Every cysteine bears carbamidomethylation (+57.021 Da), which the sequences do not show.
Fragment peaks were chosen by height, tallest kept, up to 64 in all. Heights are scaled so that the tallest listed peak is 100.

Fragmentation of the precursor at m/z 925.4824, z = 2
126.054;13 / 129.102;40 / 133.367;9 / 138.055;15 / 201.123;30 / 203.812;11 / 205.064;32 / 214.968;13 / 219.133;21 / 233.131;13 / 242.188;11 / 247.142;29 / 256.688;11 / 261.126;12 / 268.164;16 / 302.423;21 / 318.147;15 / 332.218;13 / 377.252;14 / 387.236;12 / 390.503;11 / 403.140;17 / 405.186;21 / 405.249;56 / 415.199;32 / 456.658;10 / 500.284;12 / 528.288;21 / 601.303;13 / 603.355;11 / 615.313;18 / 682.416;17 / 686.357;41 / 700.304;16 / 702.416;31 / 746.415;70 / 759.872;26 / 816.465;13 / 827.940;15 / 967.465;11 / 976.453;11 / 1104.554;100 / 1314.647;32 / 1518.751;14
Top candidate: KIYPTVNCQPLGM[+15.9949]ISL, probability 99%
Mods: oxidation on M13; Calculated mass: 1848.9478 Da; Bonds covered: 10 of 15; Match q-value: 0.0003; Neutral mass: 1848.950 Da; Termini: one end was not made by the enzyme
Peak annotations:
ion	m/z
y(2)	219.13
y(3)	332.22
y(7)	746.42
b(2)	242.19
b(3)	405.25
b(5)	603.36
b(6)	702.42
b(7)	816.47
b(9)	1104.55
b(10)++	601.30
b(12)++	686.36
b(13)	1518.75
b(13)++	759.87
y(2)-H2O	201.12
y(7)-CH4SO	682.42
b(3)-H2O	387.24
a(3)	377.25
int GM[+15.9949]	205.06
int YP-CO	233.13
int YP	261.13
int PLG	268.16
int LGM[+15.9949]	318.15
int NCQ	403.14
int PLGM[+15.9949]	415.20
int PLGM[+15.9949]I	528.29
int PTVNCQ	700.30

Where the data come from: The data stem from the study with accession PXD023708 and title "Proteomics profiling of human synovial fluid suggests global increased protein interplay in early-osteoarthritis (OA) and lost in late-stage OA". The analysed material came from Homo sapiens. Protease used: trypsin. Recorded with HCD fragmentation (instrument: Q Exactive HF-X).